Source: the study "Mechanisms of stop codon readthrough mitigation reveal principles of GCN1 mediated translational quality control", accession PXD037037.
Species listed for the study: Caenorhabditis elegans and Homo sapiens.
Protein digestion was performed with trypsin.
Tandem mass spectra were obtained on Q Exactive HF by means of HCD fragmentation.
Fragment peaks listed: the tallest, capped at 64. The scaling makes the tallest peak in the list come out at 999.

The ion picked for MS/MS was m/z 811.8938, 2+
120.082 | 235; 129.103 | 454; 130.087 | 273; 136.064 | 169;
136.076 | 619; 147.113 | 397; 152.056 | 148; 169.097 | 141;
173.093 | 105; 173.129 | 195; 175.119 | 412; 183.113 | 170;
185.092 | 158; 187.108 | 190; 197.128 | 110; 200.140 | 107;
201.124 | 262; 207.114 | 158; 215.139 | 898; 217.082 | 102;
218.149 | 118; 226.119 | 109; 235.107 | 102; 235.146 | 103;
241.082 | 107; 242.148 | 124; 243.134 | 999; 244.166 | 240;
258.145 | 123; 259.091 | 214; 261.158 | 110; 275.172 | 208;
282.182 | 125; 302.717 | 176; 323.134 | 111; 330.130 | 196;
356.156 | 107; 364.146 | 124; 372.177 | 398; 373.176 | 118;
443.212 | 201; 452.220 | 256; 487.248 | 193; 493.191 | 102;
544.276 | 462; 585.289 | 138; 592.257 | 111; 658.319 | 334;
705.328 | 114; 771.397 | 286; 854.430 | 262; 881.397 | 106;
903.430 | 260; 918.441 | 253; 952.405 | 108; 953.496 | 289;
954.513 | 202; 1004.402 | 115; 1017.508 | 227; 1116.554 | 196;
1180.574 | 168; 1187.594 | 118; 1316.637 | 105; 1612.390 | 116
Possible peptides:
#1 IEEAYVM[Oxidation]LNGPDGAK - 99%
Formula: C70H111N17O25S
Calculated mass: 1621.7658 Da
Backbone bonds with an ion: 12 of 14
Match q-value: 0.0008
Protein's organism: Caenorhabditis elegans
Observed mass: 1621.773 Da
Assigned peaks:
120.082 | 235 none; 129.103 | 454 y1-H2O; 130.087 | 273 y1-NH3; 136.064 | 169 none;
136.076 | 619 Y immonium; 147.113 | 397 y1; 152.056 | 148 none; 169.097 | 141 none;
173.093 | 105 none; 173.129 | 195 none; 175.119 | 412 none; 183.113 | 170 none;
185.092 | 158 none; 187.108 | 190 none; 197.128 | 110 none; 200.140 | 107 y2-H2O;
201.124 | 262 y2-NH3; 207.114 | 158 int(AY-CO); 215.139 | 898 a2; 217.082 | 102 none;
218.149 | 118 y2; 226.119 | 109 none; 235.107 | 102 int(AY); 235.146 | 103 none;
241.082 | 107 int(EE-H2O); 242.148 | 124 none; 243.134 | 999 b2; 244.166 | 240 none;
258.145 | 123 y3-NH3; 259.091 | 214 int(EE); 261.158 | 110 none; 275.172 | 208 y3;
282.182 | 125 none; 302.717 | 176 none; 323.134 | 111 none; 330.130 | 196 int(EEA);
356.156 | 107 none; 364.146 | 124 none; 372.177 | 398 b3; 373.176 | 118 y4-NH3;
443.212 | 201 b4; 452.220 | 256 none; 487.248 | 193 y5; 493.191 | 102 int(EEAY);
544.276 | 462 y6; 585.289 | 138 none; 592.257 | 111 none; 658.319 | 334 y7;
705.328 | 114 none; 771.397 | 286 y8; 854.430 | 262 none; 881.397 | 106 none;
903.430 | 260 none; 918.441 | 253 y9; 952.405 | 108 none; 953.496 | 289 none;
954.513 | 202 none; 1004.402 | 115 none; 1017.508 | 227 y10; 1116.554 | 196 none;
1180.574 | 168 y11; 1187.594 | 118 none; 1316.637 | 105 none; 1612.390 | 116 none